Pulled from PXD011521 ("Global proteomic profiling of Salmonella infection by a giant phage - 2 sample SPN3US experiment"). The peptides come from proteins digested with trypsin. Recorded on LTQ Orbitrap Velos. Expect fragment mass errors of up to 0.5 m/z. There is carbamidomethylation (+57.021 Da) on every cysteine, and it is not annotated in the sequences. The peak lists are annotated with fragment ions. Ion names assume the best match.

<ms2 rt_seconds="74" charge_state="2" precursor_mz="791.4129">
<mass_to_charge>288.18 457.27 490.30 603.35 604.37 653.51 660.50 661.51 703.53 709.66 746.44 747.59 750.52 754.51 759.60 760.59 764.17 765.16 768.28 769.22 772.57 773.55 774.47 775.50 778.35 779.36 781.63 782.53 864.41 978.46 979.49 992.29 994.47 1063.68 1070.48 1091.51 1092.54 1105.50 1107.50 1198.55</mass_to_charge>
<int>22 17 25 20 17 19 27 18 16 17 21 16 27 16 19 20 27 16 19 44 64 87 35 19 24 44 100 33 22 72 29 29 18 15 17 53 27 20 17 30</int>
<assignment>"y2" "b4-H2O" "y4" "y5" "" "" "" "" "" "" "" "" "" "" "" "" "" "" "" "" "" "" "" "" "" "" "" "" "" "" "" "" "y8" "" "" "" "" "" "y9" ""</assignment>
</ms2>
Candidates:
  FITIINNM(+31.99)LSDIR - 85%
  anything else - 15%
PTMs: dioxidation on M8
Theoretical neutral mass: 1580.8232 Da
Matched intensity: 10%
Cleavages seen: 5 of 12
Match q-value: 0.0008
Measured neutral mass: 1580.811 Da